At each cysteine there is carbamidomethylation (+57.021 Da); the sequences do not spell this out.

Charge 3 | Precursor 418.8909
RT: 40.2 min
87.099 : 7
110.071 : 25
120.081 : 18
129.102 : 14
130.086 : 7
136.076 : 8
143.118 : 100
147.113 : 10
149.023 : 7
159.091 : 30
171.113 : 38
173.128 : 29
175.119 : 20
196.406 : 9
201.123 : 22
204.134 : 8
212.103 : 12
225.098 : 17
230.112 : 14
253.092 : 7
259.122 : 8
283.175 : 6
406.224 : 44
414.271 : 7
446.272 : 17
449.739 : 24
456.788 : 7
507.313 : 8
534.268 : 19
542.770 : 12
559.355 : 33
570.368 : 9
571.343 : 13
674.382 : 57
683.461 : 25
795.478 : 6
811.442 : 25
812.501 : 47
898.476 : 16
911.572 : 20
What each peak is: 175.119 -> y1; 446.272 -> y4; 559.355 -> y5; 674.382 -> y6; 811.442 -> y7; 406.224 -> y7++; 898.476 -> y8; 449.739 -> y8++; 171.113 -> b2; 534.268 -> y9-NH3++; 143.118 -> a2; 173.128 -> internal LS-CO; 201.123 -> internal LS; 225.098 -> internal SH; 253.092 -> internal HD; 110.071 -> imm. H; 159.091 -> imm. W
Best hit: AVWSHDLSLAR, 99%
Modifications: none
Formula: C56H87N17O16
Mass error: -0.6 ppm
Matched intensity: 65%
Cleavages seen: 7 of 10
Organism: Sordaria macrospora
Measured neutral mass: 1253.651 Da
Residues whose order the peaks leave open: A1-V2, S8-A10
Apparently also in the isolation window: LGATVELRPLGK (3+, m/z 418.59): 147.113 -> y1; 204.134 -> y2; 414.271 -> y4; 570.368 -> y5; 812.501 -> y7; 911.572 -> y8

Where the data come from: The sample under study is from Sordaria macrospora. The sample: strain: R19027 (wild type); genotype: wild type; genome: PRJNA391581; material: mycelium; time: 7 days; medium: BMM liquid medium; method: trypsin digestion, pH 8. Digestion of the proteins employed trypsin.